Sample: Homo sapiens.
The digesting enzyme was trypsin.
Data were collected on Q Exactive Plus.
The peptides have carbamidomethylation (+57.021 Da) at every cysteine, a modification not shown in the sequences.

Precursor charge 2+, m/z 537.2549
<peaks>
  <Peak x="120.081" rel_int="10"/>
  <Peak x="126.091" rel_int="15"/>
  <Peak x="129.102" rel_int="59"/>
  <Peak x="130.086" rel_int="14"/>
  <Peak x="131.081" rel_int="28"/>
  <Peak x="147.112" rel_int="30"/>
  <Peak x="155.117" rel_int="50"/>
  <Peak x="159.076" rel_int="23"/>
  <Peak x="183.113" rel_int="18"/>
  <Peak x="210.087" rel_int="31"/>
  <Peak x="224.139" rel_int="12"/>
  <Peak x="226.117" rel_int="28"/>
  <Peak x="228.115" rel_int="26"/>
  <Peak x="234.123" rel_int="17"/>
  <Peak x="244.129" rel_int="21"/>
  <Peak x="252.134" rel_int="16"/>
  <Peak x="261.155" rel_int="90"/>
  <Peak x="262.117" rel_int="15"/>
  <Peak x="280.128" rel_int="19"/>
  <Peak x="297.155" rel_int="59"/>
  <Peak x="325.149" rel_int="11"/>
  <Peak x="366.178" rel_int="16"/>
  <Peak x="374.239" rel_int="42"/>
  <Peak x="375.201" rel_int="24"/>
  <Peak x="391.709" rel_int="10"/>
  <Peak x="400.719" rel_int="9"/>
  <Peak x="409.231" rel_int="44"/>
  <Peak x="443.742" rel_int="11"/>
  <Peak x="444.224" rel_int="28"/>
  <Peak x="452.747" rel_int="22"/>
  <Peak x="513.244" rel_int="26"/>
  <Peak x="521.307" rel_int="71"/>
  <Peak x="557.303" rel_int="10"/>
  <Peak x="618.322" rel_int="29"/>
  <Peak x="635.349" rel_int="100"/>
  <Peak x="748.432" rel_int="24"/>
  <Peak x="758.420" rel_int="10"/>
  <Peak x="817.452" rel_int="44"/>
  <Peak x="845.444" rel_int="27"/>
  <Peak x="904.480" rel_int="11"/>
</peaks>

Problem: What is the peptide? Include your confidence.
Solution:
* ASS[+79.9663]LNFLNK - 0.99

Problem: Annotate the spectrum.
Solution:
120.081,Imm-F
129.102,y(1)-H2O
130.086,y(1)-NH3
131.081,a(2)
147.112,y(1)
159.076,b(2)
234.123,int NF-CO
244.129,y(2)-NH3
261.155,y(2)
262.117,int NF
374.239,y(3)
375.201,int LNF
409.231,y(7)-H3PO4 2+
452.747,y(8)-H3PO4 2+
521.307,y(4)
618.322,y(5)-NH3
635.349,y(5)
748.432,y(6)
817.452,y(7)-H3PO4
904.480,y(8)-H3PO4

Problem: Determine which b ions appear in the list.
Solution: b2.